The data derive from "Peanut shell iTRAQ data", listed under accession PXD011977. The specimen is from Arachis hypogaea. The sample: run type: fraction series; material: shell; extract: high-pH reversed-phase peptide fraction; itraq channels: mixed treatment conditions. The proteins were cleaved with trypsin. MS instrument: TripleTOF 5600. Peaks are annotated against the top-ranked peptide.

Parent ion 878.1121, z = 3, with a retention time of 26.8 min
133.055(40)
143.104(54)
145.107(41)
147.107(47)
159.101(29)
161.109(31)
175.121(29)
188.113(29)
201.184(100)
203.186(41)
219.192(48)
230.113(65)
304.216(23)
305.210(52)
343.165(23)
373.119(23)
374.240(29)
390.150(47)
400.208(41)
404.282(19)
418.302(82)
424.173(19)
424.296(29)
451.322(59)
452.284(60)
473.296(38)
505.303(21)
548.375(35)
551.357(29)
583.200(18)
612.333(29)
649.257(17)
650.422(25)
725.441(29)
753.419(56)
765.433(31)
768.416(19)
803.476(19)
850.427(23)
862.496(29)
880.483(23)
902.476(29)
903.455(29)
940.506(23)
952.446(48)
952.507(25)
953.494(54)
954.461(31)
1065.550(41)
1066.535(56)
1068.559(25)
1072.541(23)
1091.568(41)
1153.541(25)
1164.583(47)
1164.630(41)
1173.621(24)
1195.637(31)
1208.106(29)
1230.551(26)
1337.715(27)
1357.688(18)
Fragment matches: 451.32 = y1 | 650.42 = y3 | 765.43 = y4 | 880.48 = y5 | 940.51 = y15^2 | 452.28 = b1 | 551.36 = b2 | 753.42 = b4 | 1091.57 = b18^2 | 1195.64 = b8-NH3 | 424.30 = a1
Candidate: (+304.21)-FVSDVGRFPVAGSEDDAQK(+304.21) (prob. 90%)
PTMs: an iTRAQ 8-plex tag on the N-terminus and an iTRAQ 8-plex tag on K19
Calculated mass: 2631.3754 Da
Precursor mass error: -23.1 ppm
Explained intensity: 19%
Protein: E1 ubiquitin-activating enzyme (Ahy_A07g032472, A0A445C6Y4)
Location: 472-490
Organism: Arachis hypogaea
Measured neutral mass: 2631.314 Da